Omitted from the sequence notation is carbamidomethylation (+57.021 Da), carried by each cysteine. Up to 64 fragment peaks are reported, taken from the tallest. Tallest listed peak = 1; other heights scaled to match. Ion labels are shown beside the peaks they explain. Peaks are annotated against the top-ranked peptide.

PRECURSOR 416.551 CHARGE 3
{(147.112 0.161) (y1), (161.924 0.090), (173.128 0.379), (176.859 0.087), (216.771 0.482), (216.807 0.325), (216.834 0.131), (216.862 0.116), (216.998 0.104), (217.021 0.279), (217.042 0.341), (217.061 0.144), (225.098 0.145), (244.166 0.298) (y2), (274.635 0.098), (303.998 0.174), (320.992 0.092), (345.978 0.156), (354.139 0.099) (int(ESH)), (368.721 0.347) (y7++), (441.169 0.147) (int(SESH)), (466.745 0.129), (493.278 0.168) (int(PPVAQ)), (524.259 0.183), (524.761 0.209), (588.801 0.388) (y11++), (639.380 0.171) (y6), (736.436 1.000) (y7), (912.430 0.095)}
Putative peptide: ASESHPPVAQPK [very likely, 90%]
Mods: none
Elemental formula: C54H86N16O18
Theoretical neutral mass: 1246.6306 Da
Matched intensity: 43%
Bond coverage: 5 of 11
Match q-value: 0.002
Protein's organism: Bos taurus
Neutral mass: 1246.631 Da
Stretches of unproven order: S2-H5, P7-Q10

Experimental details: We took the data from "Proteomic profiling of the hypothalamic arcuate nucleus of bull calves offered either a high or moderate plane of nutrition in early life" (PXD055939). The sample was prepared from Bos taurus. Conditions of this sample: material: hypothalamic arcuate nucleus. For digestion, trypsin was used. Run on Q Exactive HF, fragmented with HCD.